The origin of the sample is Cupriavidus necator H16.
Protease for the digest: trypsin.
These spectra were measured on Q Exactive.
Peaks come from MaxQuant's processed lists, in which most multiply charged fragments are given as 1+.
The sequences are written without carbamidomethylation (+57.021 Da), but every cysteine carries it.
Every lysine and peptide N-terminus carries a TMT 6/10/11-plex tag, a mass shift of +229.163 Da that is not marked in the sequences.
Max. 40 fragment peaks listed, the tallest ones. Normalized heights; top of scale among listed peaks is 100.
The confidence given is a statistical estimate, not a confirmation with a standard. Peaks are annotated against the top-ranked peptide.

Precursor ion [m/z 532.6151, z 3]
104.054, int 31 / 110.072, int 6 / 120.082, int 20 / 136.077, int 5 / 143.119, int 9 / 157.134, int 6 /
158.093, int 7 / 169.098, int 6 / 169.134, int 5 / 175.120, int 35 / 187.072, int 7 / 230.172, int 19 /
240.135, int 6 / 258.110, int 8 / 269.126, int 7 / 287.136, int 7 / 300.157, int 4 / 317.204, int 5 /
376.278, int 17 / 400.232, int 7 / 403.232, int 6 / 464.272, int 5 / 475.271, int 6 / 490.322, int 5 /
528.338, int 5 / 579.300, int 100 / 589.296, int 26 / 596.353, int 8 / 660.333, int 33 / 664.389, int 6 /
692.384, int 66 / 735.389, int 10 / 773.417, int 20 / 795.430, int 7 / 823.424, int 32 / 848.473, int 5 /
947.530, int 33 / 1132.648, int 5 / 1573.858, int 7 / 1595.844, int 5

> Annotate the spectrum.
175.12 = y1 +R, 403.23 = y3 +VE, 589.30 = y5 +DA, 660.33 = y6 +A, 773.42 = y7 +L, 317.20 = b1 +S, 464.27 = b2 +F, 579.30 = b3 +D, 692.38 = b4 +L, 823.42 = b5 +M, 158.09 = y1-17, 287.14 = y2-17, 664.39 = a4, 795.43 = a5, 1595.84 = precursor, 187.07 = internal AD, 258.11 = internal ADA, 300.16 = internal LAD, 104.05 = imm(M), 120.08 = imm(F), 230.17 = whole tag

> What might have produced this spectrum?
SFDLMLADAVER [very high, 99%]

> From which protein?
Enoyl-[acyl-carrier-protein] reductase [NADH] (fabI2, Q0K0R0), residues 207 to 218.

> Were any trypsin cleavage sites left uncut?
None.